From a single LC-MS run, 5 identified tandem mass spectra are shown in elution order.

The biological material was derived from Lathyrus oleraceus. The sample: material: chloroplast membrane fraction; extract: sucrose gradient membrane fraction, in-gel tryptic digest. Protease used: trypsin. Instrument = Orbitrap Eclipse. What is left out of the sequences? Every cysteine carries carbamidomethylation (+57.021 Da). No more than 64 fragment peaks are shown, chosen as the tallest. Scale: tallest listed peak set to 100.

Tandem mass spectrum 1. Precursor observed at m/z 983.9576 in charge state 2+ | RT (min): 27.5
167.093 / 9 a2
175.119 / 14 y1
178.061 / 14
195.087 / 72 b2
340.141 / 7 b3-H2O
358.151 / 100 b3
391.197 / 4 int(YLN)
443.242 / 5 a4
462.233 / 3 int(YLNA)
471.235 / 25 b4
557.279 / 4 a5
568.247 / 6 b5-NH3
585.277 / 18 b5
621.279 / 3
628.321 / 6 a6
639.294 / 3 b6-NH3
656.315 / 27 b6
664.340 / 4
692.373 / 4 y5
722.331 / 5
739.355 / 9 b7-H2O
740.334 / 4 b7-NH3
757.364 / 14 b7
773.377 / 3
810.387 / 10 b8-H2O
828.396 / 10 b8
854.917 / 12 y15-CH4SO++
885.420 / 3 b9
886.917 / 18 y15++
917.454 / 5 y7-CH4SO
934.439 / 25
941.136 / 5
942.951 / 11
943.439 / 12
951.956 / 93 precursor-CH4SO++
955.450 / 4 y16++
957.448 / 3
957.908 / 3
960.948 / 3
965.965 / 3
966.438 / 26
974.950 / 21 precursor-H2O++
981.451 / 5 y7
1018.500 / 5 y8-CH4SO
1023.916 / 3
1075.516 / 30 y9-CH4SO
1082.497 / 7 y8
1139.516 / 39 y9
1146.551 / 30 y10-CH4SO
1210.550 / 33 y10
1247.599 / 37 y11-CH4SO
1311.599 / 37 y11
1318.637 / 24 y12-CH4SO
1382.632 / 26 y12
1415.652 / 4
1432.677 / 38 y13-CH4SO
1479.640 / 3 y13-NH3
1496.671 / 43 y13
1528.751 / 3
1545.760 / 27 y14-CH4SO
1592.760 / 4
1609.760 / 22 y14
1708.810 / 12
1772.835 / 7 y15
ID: GHYLNATAGTCEEM[Oxidation]LKR (99%)
Modified residues: oxidation on M14
Error: -1.5 ppm
Share of listed intensity explained: 86%
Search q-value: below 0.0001
Neutral mass: 1965.901 Da
Stretches of unproven order: C11-E12, E13-K16

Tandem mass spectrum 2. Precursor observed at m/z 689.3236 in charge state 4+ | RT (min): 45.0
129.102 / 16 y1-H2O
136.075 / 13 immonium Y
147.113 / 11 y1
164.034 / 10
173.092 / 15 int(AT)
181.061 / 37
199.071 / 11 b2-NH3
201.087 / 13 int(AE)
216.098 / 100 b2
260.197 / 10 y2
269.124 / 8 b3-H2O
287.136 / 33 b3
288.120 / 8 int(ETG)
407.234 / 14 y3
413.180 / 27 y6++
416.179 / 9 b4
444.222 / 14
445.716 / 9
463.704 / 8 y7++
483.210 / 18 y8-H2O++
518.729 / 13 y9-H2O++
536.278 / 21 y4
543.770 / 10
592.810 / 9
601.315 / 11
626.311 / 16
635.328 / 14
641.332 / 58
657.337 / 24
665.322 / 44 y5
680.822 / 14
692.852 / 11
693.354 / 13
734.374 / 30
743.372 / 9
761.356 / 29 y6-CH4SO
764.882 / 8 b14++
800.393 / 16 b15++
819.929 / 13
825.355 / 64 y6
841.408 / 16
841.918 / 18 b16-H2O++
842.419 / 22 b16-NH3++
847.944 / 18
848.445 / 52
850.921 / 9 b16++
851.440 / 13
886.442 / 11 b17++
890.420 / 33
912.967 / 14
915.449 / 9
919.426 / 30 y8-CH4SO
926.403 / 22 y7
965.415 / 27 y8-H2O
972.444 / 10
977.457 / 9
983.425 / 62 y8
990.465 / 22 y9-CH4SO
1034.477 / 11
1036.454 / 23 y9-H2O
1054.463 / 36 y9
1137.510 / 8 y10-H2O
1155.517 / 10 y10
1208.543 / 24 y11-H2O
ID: SQAETGEIKGHYLNATAGTCEEM[Oxidation]LK (99%)
Modified residues: oxidation on M23
Error: +0.6 ppm
Share of listed intensity explained: 63%
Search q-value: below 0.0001
Neutral mass: 2753.265 Da
Stretches of unproven order: S1-Q2, T5-N14

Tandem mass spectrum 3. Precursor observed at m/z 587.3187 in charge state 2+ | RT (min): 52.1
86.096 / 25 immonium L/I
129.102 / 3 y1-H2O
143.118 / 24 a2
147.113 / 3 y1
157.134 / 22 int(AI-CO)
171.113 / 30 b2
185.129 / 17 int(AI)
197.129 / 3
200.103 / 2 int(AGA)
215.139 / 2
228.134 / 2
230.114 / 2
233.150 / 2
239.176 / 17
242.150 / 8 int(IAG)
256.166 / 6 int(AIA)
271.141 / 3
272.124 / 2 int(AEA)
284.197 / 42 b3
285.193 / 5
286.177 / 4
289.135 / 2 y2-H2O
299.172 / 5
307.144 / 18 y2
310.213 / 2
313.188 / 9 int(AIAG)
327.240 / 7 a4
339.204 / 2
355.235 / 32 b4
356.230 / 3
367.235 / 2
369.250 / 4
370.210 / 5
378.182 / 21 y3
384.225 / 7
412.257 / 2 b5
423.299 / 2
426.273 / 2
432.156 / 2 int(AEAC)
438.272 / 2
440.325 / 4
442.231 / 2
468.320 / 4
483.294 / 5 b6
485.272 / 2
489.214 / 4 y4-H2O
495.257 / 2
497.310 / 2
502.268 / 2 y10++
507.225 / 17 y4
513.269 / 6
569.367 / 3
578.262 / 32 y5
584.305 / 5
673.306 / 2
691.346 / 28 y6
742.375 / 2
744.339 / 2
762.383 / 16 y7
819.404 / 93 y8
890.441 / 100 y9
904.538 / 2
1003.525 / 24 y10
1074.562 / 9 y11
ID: VAIAGALAEACK (99%)
Modified residues: only the fixed ones
Error: +0.4 ppm
Share of listed intensity explained: 84%
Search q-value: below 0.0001
From protein: ABC transporter I member 10 (KIW84_052005, A0A9D4WQY7)
Neutral mass: 1172.623 Da
Stretches of unproven order: none

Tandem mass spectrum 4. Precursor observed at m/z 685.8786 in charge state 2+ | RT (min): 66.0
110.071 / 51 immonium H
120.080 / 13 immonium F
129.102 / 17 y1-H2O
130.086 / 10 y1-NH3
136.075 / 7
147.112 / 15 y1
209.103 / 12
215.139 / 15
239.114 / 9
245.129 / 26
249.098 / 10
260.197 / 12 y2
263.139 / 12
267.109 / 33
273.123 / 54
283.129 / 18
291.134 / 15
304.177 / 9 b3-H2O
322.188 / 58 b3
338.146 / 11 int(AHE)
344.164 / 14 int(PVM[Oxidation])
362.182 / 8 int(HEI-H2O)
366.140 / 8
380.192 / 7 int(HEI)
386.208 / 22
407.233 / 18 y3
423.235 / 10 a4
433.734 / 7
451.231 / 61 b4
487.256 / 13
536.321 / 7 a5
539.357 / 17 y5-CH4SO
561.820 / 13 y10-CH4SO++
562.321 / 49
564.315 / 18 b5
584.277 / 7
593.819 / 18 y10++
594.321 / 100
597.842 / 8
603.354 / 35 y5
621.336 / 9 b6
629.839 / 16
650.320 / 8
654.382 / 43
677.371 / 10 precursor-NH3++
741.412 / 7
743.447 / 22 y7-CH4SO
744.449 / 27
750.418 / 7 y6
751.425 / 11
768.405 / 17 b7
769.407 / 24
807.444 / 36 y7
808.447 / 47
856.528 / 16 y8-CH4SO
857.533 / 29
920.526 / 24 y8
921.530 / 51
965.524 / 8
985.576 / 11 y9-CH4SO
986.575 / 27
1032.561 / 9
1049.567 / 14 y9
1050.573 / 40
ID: LAHEIGFPVM[Oxidation]IK (99%)
Modified residues: oxidation on M10
Error: -0.1 ppm
Share of listed intensity explained: 43%
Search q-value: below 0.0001
From protein: Biotin carboxylase (KIW84_070615, A0A9D4VGS8)
Neutral mass: 1369.743 Da
Stretches of unproven order: L1-A2, P8-V9

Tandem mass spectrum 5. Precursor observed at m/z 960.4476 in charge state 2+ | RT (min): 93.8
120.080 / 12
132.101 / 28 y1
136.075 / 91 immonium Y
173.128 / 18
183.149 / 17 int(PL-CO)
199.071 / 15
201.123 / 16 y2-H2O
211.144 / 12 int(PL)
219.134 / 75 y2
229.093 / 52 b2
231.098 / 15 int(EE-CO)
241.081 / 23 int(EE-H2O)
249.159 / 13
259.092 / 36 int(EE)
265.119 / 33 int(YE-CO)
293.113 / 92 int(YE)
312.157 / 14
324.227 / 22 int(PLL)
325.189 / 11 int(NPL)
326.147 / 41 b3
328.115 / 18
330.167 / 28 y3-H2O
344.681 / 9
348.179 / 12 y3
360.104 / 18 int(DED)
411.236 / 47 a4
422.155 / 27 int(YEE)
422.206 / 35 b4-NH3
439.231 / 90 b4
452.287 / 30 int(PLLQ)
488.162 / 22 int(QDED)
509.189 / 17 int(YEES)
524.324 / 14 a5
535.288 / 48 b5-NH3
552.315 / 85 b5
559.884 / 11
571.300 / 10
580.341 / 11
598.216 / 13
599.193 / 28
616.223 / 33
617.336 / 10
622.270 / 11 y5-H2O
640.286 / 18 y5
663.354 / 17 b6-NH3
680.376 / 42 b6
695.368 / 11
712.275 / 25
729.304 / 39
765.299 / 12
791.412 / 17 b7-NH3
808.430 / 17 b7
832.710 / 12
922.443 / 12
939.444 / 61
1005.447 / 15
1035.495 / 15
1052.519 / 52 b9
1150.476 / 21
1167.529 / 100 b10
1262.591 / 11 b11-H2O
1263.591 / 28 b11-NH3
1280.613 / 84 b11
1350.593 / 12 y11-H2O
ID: NNPLLQQDEDIYEESL (99%)
Modified residues: none
Error: +0.5 ppm
Share of listed intensity explained: 77%
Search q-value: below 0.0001
From protein: DNA repair protein recA homolog 1, chloroplastic (KIW84_044152, A0A9D5AQ07)
Neutral mass: 1918.881 Da
Stretches of unproven order: D8-E9, Y12-E13